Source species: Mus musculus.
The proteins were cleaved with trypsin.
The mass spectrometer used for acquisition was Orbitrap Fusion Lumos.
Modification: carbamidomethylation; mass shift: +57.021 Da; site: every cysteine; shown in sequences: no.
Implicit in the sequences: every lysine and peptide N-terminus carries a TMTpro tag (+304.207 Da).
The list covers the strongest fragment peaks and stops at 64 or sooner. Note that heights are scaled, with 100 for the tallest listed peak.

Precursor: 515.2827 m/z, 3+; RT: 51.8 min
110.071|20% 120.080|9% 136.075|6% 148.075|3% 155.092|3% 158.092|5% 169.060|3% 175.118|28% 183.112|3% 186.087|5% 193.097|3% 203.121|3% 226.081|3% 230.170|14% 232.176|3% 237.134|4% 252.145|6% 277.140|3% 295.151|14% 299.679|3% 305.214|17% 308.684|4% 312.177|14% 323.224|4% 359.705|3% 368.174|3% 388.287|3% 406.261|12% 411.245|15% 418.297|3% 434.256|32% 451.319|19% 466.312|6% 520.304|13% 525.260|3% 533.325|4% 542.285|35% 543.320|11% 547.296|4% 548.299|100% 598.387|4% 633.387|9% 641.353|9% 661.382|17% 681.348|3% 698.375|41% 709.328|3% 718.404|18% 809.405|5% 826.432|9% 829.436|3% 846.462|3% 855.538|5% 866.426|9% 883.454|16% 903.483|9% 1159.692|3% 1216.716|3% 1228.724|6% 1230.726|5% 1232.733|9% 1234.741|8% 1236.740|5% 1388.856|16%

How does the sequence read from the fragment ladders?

For the precursor at m/z 515.2827 in charge state 3+, the neutral mass is 1542.826 Da.

From the C-terminus, the y series, with water plus one proton (19.018) as its origin:
y1 175.118: +156.100 = R
y2 312.177: +137.059 = H
y3 411.245: +99.068 = V
y4 542.285: +131.040 = M
y5 641.353: +99.068 = V
y6 698.375: +57.022 = G
y7 826.432: +128.057 = Q
y8 883.454: +57.022 = G
End of the y ladder to MH+: 660.38 = a gap that this step does not resolve

The b ions, taken from the N-terminus, build up from a proton (1.007):
b1 434.256: +433.249 = E with the terminal +304.21
b2 548.299: +114.043 = N
b3 661.382: +113.083 = L/I
b4 718.404: +57.022 = G
b5 846.462: +128.058 = Q
b6 903.483: +57.021 = G

Match = ENLGQGVMVHR, mass (calc.) = 1542.826 Da. The masses do not tell L from I, so that choice is not read from the ladders.

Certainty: 99%
Interpreted peaks:
110.071  immonium H
158.092  y_1-17
175.118  y_1
186.087  GQ internal
237.134  VH internal
295.151  y_2-17
305.214  cleaved tag
312.177  y_2
368.174  MVH internal
406.261  a_1
411.245  y_3
434.256  b_1
520.304  a_2
525.260  y_4-17
542.285  y_4
548.299  b_2
633.387  a_3
641.353  y_5
661.382  b_3
681.348  y_6-17
698.375  y_6
718.404  b_4
809.405  y_7-17
826.432  y_7
829.436  b_5-17
846.462  b_5
866.426  y_8-17
883.454  y_8
903.483  b_6